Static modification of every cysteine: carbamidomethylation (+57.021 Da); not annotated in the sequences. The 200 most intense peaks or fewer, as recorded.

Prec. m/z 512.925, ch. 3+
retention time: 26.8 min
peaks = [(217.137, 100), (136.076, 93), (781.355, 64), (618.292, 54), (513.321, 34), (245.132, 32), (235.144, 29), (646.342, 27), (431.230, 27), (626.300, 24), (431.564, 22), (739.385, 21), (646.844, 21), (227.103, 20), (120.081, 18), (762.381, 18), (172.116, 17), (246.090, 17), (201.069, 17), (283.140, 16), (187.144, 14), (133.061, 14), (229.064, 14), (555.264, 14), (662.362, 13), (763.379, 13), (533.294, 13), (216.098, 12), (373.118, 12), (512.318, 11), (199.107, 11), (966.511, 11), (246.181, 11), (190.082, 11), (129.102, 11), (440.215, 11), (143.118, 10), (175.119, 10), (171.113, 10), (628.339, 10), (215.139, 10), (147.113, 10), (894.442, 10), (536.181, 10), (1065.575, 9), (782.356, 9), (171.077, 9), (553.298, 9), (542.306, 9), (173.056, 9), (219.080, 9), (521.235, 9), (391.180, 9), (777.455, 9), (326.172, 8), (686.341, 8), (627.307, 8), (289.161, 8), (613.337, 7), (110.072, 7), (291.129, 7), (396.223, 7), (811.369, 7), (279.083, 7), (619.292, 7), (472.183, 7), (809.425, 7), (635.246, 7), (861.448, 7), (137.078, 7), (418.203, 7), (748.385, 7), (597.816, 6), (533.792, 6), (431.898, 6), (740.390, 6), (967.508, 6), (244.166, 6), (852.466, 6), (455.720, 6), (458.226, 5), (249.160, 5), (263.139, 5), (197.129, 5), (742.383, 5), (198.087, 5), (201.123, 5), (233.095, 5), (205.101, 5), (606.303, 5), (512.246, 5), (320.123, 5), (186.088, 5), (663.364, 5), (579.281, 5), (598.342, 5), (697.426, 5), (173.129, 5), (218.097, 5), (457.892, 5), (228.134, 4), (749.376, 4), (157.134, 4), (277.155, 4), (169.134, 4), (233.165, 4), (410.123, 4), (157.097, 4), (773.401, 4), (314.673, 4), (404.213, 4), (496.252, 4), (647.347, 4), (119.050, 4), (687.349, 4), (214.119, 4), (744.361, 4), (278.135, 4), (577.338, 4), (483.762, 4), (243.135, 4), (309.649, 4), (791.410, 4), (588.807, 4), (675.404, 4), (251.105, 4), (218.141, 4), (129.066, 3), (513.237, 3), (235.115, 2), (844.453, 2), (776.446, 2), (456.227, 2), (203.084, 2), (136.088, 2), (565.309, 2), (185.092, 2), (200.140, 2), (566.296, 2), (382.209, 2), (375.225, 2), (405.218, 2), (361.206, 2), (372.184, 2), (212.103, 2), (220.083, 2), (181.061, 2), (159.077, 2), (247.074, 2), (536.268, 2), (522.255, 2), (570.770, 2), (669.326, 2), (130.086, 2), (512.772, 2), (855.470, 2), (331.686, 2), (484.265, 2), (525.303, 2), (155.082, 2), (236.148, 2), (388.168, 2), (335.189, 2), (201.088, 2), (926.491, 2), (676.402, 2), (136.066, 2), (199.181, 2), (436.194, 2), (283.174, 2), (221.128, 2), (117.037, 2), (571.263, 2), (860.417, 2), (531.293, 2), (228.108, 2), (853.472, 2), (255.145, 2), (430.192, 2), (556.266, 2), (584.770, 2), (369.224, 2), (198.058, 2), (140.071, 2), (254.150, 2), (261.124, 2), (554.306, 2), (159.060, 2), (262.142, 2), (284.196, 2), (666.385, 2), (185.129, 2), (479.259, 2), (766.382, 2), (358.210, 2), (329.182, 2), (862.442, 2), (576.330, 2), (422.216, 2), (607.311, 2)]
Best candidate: MNPEVNIIAHENR
Certainty: secure
Formula: C64H105N21O21S | Calculated mass: 1535.7515 Da | Share of listed intensity explained: 29% | Bond coverage: 11 of 12 | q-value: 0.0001 | From protein: E1 ubiquitin-activating enzyme (PSYICH_LOCUS677, A0A9P0CED6) | Location: 528-540 | Taxon: Psylliodes chrysocephalus | Observed mass: 1535.753 Da
Explained peaks: imm. H 110.072; y1 175.119; a2 218.097; b2-NH3 229.064; b2 246.090; y4++ 278.135; y2 289.161; PEV internal 326.172; y3 418.203; y11+++ 431.230; y11+++ 13C 431.564; y11+++ 13C2 431.898; NPEV internal 440.215; b4 472.183; y8++ 483.762; y8++ 13C 484.265; y9++ 533.294; y9++ 13C 533.792; PEVNI internal 553.298; PEVNI internal 13C 554.306; y4 555.264; y4 13C 556.266; b5 571.263; y10-H2O++ 588.807; y10++ 597.816; y5 626.300; y5 13C 627.307; y11++ 646.342; y11++ 13C 646.844; y11++ 13C2 647.347; PEVNII internal 666.385; y6 739.385; y6 13C 740.390; b7-NH3 781.355; b7-NH3 13C 782.356; y7 852.466; y7 13C 853.472; b8-NH3 894.442; y8 966.511; y8 13C 967.508; y9 1065.575

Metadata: The sample is from Psylliodes chrysocephalus. Whole bodies of four females pooled, urea/thiourea extraction, chloroform/methanol precipitation, trypsin digestion in RapiGest, C18 StageTip cleanup; nano-LC reversed phase on Q Exactive HF, data-dependent top-10 HCD, label-free quantification in MaxQuant. Sample conditions: material: whole body, adult females (pool of 4). The enzyme used for digestion was trypsin. How were the ions fragmented? By HCD.